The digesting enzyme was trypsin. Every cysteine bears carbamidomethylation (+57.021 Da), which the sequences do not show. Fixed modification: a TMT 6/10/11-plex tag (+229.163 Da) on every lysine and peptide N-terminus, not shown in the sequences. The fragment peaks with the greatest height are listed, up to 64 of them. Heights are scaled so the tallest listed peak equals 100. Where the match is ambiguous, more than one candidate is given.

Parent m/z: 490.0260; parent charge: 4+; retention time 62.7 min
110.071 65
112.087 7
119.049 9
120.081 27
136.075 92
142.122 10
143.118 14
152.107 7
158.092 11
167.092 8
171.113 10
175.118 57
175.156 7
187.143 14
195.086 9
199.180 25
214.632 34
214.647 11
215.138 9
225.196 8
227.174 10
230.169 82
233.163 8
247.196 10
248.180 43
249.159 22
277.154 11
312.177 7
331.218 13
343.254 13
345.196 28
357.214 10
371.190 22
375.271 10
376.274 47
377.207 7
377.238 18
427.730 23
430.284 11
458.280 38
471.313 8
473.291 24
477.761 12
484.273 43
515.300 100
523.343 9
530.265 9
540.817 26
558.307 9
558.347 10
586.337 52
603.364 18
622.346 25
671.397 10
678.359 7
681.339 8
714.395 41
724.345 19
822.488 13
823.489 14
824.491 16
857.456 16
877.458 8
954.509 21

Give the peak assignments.
y1 +R 175.118; y2 +R 331.218; y6 2+ 371.190; y7 2+ +I 427.730; y8 2+ +I 484.273; y9 2+ +I 540.817; y10 2+ +Y 622.346; b1 +D 345.196; b2 +I 458.280; b3 +G 515.300; b4 +A 586.337; b5 +Q 714.395; b6 +Y 877.458; y1-NH3 158.092; y4-NH3 530.265; y6-NH3 724.345; a2 430.284; internal-IG-CO 143.118; internal-GH-CO 167.092; internal-IG 171.113; internal-GH 195.086; internal-II-CO 199.180; internal-II 227.174; internal-YI-CO 249.159; internal-YI 277.154; imm. H 110.071; imm. R-NH3 112.087; imm. Y 136.075; intact tag 230.169

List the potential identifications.
DIGAQYIIIGHSERR (firm)

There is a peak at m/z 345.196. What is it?
m/z 345.196 is identified as b1, representing the first residue (D), charge 1+.

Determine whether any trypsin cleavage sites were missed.
1; cleavage was missed after R14.